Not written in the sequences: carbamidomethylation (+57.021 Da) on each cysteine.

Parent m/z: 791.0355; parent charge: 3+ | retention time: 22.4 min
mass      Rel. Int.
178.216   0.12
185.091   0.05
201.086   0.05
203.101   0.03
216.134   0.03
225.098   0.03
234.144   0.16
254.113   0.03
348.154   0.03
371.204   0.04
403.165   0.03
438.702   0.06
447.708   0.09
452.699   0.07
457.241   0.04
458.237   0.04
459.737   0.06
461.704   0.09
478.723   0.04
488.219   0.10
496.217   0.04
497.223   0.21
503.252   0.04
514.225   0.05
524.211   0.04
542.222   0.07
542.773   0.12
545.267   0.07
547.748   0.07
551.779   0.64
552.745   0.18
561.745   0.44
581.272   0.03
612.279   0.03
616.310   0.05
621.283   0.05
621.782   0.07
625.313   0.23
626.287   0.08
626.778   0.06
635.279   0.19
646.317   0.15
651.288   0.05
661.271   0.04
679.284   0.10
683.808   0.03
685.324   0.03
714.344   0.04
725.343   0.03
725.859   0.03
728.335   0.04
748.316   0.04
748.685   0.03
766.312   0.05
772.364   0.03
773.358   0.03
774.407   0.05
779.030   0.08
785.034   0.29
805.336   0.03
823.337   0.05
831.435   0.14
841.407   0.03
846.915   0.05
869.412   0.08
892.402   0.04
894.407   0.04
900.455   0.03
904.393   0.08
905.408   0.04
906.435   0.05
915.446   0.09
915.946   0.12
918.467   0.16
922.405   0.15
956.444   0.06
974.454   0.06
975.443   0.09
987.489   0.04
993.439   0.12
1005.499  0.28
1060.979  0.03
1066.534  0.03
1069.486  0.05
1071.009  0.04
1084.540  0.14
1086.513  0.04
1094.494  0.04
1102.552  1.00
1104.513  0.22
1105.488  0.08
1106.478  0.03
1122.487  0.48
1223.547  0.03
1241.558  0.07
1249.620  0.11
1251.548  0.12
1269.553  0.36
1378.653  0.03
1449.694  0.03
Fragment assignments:
- 185.091: internal PS
- 201.086: internal AE
- 203.101: a2
- 216.134: y2-H2O
- 225.098: internal SH
- 234.144: y2
- 348.154: internal AEF
- 371.204: y3
- 403.165: b8-H2O++
- 452.699: b9-H2O++
- 457.241: internal PSSGK
- 458.237: y4
- 459.737: y9++
- 461.704: b9++
- 488.219: b10-H2O++
- 497.223: b10++
- 503.252: y10++
- 514.225: a5
- 524.211: b5-H2O
- 542.222: b5
- 542.773: y11-H2O++
- 545.267: y5
- 551.779: y11++
- 552.745: b11-H2O++
- 561.745: b11++
- 616.310: y12-H2O++
- 625.313: y12++
- 635.279: b12++
- 646.317: y6
- 651.288: a6
- 661.271: b6-H2O
- 679.284: b6
- 683.808: b13++
- 685.324: y20+++
- 714.344: y21+++
- 766.312: b7
- 774.407: y7
- 785.034: prec-H2O+++
- 823.337: b8
- 831.435: y8
- 846.915: y17++
- 894.407: a9
- 900.455: y9-H2O
- 904.393: b9-H2O
- 905.408: b18-NH3++
- 906.435: y18-H2O++
- 915.446: y18++
- 915.946: y18++ M+1
- 918.467: y9
- 922.405: b9
- 987.489: y10-H2O
- 993.439: b10
- 1005.499: y10
- 1060.979: b21-NH3++
- 1069.486: b21++
- 1071.009: y21++
- 1084.540: y11-H2O
- 1094.494: a11
- 1102.552: y11
- 1122.487: b11
- 1241.558: a12
- 1249.620: y12
- 1251.548: b12-H2O
- 1269.553: b12
- 1378.653: y13
- 1449.694: y14
Top candidate: ETSSHHSGVAEFPSSGKTSSHSK
Certainty: near certain, 99%
Calculated monoisotopic mass: 2370.0836 Da | Error: +0.4 ppm | Share of listed intensity explained: 81% | Bonds covered: 19 of 22 | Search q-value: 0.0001 | Residues the ladder does not order: E1-T2, S4-H5, S22-K23

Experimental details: Origin (species): Macaca mulatta. The sample: material: depleted plasma; health: cortical injury of primary motor cortex; time: 14 days after injury (before second infusion). Proteins were digested with trypsin. Peptides were fragmented with HCD and the spectra were recorded on Orbitrap Fusion Lumos.